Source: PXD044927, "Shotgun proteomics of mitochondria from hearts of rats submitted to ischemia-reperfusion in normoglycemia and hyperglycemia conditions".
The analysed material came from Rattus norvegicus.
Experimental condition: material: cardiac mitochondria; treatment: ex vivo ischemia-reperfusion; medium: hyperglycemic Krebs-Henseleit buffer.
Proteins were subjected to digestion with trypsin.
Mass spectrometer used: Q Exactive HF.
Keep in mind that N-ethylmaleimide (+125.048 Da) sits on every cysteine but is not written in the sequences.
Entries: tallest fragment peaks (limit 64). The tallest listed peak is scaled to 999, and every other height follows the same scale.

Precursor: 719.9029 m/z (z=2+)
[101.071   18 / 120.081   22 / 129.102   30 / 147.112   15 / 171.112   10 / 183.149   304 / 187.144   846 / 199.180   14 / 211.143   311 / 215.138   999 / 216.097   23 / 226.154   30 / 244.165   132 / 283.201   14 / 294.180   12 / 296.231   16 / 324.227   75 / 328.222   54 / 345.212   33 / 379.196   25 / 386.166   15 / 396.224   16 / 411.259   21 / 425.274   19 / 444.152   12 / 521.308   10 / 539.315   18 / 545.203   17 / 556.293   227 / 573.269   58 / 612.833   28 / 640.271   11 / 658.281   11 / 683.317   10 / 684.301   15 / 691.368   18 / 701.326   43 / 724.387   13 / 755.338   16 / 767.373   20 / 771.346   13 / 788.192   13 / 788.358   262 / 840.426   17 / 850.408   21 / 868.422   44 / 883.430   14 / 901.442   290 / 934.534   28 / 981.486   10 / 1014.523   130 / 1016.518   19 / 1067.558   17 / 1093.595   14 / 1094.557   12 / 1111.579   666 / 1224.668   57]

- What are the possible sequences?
  1. TIIPLISQCTPK - 99%

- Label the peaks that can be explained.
    215.138 b2
  187.144 a2
  1111.579 y9
  211.143 int(IP)
  183.149 int(IP-CO)
  901.442 y7
  788.358 y6
  556.293 y9^2+
  244.165 y2
  1014.523 y8
  324.227 int(IIP)
  573.269 y4
  1224.668 y10
  328.222 b3
  701.326 y5
  345.212 y3
  129.102 y1-H2O
  226.154 y2-H2O
  612.833 y10^2+
  216.097 int(SQ)
  411.259 int(PLIS)
  767.373 int(PLISQC)
  425.274 b4
  101.071 immonium Q
  539.315 int(PLISQ)
  545.203 int(SQCT)
  147.112 y1
  684.301 y5-NH3
  386.166 y6-NH3^2+
  883.430 y7-H2O
  444.152 int(SQC)
  1094.557 y9-NH3
  683.317 y5-H2O

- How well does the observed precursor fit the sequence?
  m/z calculated: 719.9023. Resulting error: +0.8 ppm.

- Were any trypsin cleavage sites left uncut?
  No missed cleavages.